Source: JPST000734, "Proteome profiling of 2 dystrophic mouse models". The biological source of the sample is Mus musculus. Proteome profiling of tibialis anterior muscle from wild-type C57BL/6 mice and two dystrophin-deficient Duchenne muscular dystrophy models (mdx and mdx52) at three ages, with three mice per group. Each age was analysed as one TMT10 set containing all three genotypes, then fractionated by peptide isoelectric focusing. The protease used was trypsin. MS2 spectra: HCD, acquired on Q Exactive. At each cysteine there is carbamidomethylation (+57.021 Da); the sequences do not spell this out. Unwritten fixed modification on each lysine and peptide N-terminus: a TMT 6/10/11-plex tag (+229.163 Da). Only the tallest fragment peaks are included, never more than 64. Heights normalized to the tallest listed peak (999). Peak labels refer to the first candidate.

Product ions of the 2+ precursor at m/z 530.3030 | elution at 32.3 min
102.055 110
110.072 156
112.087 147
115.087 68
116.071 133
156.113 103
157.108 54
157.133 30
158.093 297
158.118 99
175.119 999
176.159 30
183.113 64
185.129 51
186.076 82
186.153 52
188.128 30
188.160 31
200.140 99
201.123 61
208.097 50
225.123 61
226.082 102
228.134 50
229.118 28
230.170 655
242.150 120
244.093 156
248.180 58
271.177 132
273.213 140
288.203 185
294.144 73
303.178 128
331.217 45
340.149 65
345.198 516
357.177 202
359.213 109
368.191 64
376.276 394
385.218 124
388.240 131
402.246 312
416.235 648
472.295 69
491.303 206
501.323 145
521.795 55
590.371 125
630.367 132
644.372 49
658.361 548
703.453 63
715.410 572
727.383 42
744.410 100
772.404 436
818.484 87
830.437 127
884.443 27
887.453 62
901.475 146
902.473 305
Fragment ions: 175.119: y1 +R, 288.203: y2 +L, 402.246: y3 +N, 644.372: y5 +LE, 715.410: y6 +A, 345.198: b1 +D, 416.235: b2 +A, 658.361: b4 +LE, 772.404: b5 +N, 157.108: y1-H2O, 158.093: y1-NH3, 271.177: y2-NH3, 385.218: y3-NH3, 388.240: a2, 501.323: a3, 630.367: a4, 744.410: a5, 521.795: p-NH3^2, 157.133: int AL-CO, 185.129: int AL, 200.140: int NL-CO, 226.082: int EN-H2O, 228.134: int NL, 244.093: int EN, 357.177: int LEN, 102.055: imm(E), 112.087: imm(R-NH3), 230.170: tag ion
Interpretation: DALENLR
Conf.: 45%
Competing matches: DALENIR, 45%
Leucine and isoleucine cannot be told apart here.